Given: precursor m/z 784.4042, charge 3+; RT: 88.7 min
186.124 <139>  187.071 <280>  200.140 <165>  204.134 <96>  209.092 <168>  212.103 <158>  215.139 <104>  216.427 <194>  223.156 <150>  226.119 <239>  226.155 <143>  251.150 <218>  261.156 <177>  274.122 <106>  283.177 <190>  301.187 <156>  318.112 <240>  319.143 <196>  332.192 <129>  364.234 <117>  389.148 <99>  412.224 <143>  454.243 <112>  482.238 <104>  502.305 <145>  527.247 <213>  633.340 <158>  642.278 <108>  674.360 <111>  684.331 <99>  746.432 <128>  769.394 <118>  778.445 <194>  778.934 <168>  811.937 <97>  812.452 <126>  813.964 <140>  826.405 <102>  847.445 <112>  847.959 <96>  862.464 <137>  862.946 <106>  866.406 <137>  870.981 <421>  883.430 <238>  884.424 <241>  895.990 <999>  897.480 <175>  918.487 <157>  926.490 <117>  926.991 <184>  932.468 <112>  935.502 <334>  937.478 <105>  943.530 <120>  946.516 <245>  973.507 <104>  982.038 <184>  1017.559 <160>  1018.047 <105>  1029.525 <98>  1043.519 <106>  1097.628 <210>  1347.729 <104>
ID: GEMAATPAGFAHLTHLLMGLAGGK
Confidence: 99%
Mods: none; Chemical formula: C104H167N29O29S2; Calculated monoisotopic mass: 2350.1926 Da; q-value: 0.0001; Protein match: Protein deacetylase HDAC6 (Hdac6, Q9Z2V5); Protein positions: 353-376; Organism: Mus musculus
Matched peaks: 204.13: y2 | 261.16: y3 | 332.19: y4 | 502.31: y6 | 633.34: y7 | 746.43: y8 | 1097.63: y11 | 811.94: y16 2+ | 895.99: y18 2+ | 946.52: y19 2+ | 982.04: y20 2+ | 1017.56: y21 2+ | 187.07: b2 | 318.11: b3 | 389.15: b4 | 186.12: y2-H2O | 973.51: y20-NH3 2+ | 226.12: int. PAG | 274.12: int. MAA | 364.23: int. HLL

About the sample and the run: Species: Mus musculus. Recorded for this sample: strain: NRAS-mutated mouse melanoma cells; material: cultured melanoma cells; medium: HAM F-12 with 10% fetal bovine serum; extract: anti-ARAF immunoprecipitation, on-bead tryptic digest. Digestion enzyme: trypsin. Tandem mass spectra were obtained on Q Exactive HF-X by means of HCD fragmentation.